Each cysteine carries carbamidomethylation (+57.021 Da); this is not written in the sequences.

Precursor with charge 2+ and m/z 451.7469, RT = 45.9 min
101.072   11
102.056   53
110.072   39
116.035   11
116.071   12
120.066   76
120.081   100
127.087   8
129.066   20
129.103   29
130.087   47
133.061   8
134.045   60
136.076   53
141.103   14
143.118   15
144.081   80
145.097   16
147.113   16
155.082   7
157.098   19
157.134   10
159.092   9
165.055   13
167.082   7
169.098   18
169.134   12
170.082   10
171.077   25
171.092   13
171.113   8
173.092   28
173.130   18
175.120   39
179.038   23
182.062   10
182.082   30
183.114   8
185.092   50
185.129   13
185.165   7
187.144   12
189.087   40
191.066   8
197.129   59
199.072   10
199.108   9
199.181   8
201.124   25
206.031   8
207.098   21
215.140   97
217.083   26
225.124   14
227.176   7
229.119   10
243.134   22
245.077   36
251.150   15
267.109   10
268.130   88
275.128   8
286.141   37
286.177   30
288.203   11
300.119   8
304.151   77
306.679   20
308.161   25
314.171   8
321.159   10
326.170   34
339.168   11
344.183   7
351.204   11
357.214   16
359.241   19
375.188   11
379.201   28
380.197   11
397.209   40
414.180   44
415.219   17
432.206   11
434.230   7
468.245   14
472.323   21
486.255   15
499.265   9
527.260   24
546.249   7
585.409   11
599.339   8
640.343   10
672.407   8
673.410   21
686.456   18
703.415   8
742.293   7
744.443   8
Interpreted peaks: 120.07: y1 +T, 207.10: y2 +S, 304.15: y3 +P, 375.19: y4 +A, 243.13: b2 +EI, 344.18: b3 +T, 415.22: b4 +A, 599.34: b6 +LA, 189.09: y2-H2O, 286.14: y3-H2O, 225.12: b2-H2O, 326.17: b3-H2O, 397.21: b4-H2O, 102.06: a1, 215.14: a2, 286.18: internal ITA, 357.21: internal TALA
Sequence: EITALAPST, probability 99%
Share of listed intensity explained: 27% | Bonds covered: 7 of 8 | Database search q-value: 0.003 | Measured neutral mass: 901.479 Da | Specificity: one end was not made by the enzyme

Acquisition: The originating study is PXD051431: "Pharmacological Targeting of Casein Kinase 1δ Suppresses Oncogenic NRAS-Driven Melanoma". Sample origin: Homo sapiens. The study asks how oncogenic NRAS Q61 mutants are stabilised in melanoma and identifies CK1δ and the deubiquitinase USP46 as regulators. Tandem affinity purification coupled to mass spectrometry was used to find interactors of FLAG-S-tagged NRAS Q61R and USP46, compared with an empty vector control, in melanoma cells. Recorded for this sample: strain: SK-MEL-103; material: cells; treatment: bait: empty vector (FLAG-S); extract: tandem affinity purification (anti-FLAG then S-protein). Cleavage enzyme: trypsin. The instrument was Q Exactive, and the fragmentation method was HCD.